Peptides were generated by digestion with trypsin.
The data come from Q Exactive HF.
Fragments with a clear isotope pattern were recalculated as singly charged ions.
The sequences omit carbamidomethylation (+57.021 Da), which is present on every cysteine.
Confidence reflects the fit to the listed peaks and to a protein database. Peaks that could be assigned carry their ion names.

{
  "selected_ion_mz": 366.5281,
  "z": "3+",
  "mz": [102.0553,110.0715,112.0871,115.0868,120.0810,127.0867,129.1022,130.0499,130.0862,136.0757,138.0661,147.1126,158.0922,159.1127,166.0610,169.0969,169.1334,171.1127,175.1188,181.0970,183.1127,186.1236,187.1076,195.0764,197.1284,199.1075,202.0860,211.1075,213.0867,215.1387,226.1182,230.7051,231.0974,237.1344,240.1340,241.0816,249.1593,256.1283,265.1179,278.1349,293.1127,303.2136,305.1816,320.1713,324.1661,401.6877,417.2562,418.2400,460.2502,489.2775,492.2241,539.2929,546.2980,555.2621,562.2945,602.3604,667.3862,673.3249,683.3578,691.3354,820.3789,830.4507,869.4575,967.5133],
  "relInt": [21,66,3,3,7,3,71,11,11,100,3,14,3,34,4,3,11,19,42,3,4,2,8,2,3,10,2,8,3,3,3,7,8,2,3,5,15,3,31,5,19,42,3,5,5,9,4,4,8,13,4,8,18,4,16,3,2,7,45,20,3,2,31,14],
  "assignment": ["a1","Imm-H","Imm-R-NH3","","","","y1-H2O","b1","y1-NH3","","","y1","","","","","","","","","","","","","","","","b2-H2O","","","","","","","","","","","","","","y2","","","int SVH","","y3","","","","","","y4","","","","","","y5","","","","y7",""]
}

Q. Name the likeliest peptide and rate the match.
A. {"(+42.01)-SVSVHENRK": "very strong"}

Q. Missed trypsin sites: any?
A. Yes; the enzyme missed 1, after R8.

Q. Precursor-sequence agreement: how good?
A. Theoretical m/z = 366.5281, thus error = 0.0 ppm.

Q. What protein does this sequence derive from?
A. Ectoderm-neural cortex protein 1 (Enc1, O35709), residues 2 to 10.

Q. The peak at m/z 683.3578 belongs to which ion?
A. m/z 683.3578, ion y5, the last 5 residues (HENRK), charge 1+.